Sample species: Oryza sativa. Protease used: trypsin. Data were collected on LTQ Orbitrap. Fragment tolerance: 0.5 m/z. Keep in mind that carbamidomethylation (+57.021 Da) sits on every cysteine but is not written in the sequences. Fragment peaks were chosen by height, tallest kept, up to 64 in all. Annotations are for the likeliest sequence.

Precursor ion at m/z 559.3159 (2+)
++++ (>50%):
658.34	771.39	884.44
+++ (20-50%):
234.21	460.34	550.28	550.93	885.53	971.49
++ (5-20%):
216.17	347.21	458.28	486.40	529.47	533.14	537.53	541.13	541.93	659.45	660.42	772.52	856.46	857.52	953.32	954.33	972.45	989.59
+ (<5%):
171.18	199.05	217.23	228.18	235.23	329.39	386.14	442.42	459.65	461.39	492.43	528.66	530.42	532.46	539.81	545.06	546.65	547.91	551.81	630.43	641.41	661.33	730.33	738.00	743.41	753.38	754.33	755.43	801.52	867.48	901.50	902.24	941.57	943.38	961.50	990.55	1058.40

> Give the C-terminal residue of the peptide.
K, that is, lysine.

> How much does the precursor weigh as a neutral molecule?
Neutral mass: 1116.617 Da; formula: (m/z − 1.00728) × 2.

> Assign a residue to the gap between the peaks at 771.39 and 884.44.
gap=113.05; residue=leucine or isoleucine (L/I); residue mass=113.08

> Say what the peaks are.
234.21 y2 +SK, 347.21 y3 +L, 460.34 y4 +L, 961.50 y9, 228.18 b2 +RA, 458.28 b4 +TE, 658.34 b6 +AE, 771.39 b7 +L, 884.44 b8 +L, 971.49 b9 +S, 216.17 y2-H2O, 442.42 y4-H2O, 641.41 b6-NH3, 753.38 b7-H2O, 754.33 b7-NH3, 867.48 b8-NH3, 630.43 a6, 743.41 a7, 856.46 a8, 550.28 parent-H2O^2, 461.39 y4+i, 659.45 b6+i, 755.43 b7-NH3+i, 772.52 b7+i, 885.53 b8+i, 972.45 b9+i

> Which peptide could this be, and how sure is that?
RATEAELLSK, probability 99%

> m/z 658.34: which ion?
m/z 658.34 is identified as b6, representing the first 6 residues (RATEAE), charge 1+.